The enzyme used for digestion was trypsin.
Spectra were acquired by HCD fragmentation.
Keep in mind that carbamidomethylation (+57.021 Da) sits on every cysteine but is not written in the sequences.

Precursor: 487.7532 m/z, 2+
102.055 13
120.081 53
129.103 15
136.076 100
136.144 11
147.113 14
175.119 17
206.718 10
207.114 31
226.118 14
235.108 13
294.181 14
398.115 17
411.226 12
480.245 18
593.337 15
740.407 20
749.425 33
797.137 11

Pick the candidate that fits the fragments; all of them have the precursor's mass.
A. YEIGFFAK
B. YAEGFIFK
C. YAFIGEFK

Select C (YAFIGEFK).

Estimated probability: 0.99
Peak labels: y1 at 147.113 | y2 at 294.181 | y4 at 480.245 | y5 at 593.337 | y6 at 740.407 | b2 at 235.108 | y1-H2O at 129.103 | a2 at 207.114 | Imm-E at 102.055 | Imm-F at 120.081 | Imm-Y at 136.076